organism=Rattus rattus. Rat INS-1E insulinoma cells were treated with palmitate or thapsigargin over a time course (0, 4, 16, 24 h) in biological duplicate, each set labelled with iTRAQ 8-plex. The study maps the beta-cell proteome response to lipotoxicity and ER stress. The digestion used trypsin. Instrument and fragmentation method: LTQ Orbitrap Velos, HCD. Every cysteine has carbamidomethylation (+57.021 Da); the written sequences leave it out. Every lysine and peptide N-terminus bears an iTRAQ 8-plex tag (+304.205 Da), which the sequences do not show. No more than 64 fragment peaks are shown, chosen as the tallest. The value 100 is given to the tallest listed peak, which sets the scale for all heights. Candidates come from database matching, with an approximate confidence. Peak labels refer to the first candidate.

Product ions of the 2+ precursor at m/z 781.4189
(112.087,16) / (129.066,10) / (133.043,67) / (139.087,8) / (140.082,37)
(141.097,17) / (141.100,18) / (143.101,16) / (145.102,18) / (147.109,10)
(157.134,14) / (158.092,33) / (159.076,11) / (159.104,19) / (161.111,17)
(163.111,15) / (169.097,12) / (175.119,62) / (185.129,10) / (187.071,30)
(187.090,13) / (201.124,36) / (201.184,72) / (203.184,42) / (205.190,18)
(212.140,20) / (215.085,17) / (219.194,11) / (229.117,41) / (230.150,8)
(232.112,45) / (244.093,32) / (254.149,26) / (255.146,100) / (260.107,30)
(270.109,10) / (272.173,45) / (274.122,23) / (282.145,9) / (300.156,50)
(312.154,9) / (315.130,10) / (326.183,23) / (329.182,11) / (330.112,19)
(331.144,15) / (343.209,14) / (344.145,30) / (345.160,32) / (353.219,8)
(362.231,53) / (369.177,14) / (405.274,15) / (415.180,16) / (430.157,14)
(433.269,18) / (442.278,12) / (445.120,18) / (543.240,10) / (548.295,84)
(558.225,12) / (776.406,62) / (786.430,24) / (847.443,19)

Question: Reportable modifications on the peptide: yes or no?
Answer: None to report.

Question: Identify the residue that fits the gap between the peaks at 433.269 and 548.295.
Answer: The separation is 115.026, consistent with aspartate (D) at residue mass 115.027.

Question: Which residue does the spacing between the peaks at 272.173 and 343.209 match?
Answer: Peak-to-peak difference 71.036; matches alanine (A), residue mass 71.037.

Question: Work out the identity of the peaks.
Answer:
imm R-NH3 112.087
imm C(cam) 133.043
y(1)-NH3 158.092
y(1) 175.119
y(2)-NH3 255.146
y(2) 272.173
int ADI 300.156
y(3)-NH3 326.183
int CVA 331.144
y(3) 343.209
int DID 344.145
int ALC 345.160
b(1) 362.231
a(2) 405.274
int ADID 415.180
b(2) 433.269
y(4) 442.278
b(3) 548.295
b(5) 776.406
y(7) 786.430
b(6) 847.443

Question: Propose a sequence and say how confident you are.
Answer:
1. GADIDALCVAPR [0.99]

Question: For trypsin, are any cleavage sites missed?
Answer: None.

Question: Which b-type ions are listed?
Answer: b1, b2, b3, b5 and b6.